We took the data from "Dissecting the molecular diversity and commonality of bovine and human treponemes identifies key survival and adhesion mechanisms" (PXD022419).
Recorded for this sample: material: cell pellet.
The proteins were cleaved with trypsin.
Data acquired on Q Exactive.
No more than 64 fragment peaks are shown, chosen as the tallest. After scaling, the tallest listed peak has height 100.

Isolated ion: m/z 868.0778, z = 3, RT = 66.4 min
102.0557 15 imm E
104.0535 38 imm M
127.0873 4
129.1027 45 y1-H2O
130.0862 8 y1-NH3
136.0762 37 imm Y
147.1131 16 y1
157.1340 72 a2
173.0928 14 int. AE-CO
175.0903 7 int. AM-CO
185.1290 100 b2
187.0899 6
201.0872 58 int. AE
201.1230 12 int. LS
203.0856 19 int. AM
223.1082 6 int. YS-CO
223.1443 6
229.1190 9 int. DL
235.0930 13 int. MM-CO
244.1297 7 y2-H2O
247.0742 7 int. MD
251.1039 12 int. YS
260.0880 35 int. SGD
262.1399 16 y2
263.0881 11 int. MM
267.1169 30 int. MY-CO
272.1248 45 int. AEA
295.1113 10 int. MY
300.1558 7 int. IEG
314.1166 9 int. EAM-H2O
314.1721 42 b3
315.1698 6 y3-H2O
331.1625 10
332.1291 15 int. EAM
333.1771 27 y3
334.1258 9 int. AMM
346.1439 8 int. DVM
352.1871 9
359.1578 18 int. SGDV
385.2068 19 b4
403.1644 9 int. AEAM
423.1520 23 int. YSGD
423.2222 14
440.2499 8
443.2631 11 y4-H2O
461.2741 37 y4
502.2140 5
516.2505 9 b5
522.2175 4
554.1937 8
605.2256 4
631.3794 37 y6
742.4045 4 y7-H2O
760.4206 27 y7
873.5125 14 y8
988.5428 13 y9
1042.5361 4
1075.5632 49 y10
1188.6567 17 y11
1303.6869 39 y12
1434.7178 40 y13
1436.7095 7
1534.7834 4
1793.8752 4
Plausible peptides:
* LAEAMMYSGDVMDLSDIEGIKADK [very high]
Mods: none; Formula: C110H180N26O40S3; Matched intensity: 92%; Bond coverage: 16 of 23; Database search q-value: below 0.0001; Protein match: thymidine phosphorylase (FUT82_12420, A0AAE6IV10); Position in protein: 58-81; Observed mass: 2601.212 Da; Order not shown by the fragments: L1-A2, M6-V11, G19-I20